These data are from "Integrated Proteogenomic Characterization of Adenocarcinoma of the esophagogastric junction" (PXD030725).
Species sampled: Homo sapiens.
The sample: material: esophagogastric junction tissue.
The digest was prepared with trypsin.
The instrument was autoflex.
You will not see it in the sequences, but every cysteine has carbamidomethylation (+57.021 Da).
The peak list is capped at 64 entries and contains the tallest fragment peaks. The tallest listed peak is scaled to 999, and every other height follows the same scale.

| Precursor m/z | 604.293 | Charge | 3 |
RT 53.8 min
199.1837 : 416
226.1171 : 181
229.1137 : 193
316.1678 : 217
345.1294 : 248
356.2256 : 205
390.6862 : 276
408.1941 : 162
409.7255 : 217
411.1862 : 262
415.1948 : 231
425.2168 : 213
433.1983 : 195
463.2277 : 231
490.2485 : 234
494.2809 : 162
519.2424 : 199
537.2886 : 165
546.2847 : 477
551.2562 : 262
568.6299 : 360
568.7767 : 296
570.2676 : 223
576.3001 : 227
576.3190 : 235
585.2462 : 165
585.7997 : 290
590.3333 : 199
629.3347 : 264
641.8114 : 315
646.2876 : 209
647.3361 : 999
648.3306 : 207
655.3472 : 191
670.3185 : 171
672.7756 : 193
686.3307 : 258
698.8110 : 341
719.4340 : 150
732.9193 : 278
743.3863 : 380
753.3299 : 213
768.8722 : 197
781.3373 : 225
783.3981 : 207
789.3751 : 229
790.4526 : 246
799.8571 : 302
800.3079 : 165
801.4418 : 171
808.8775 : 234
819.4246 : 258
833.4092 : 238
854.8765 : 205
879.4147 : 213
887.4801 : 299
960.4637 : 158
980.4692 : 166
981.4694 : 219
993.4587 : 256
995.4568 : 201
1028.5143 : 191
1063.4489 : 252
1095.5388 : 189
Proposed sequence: VPHELIECWTLEER
Posterior probability: 99%
Next best: none found
PTMs: only the fixed ones
Elemental formula: C80H123N21O25S
Monoisotopic mass: 1809.8720 Da
Cleavages seen: 7 of 13
Taxon: Homo sapiens
Precursor neutral mass: 1809.857 Da
Residues the ladder does not order: V1-E4, I6-E7, E12-R14
Explained peaks:
647.3361 y5
546.2847 y4
629.3347 y5-H2O
993.4587 y7
833.4092 y6
576.3190 b5
415.1948 y3-H2O
463.2277 b4
409.7255 b7++
433.1983 y3
960.4637 b8-H2O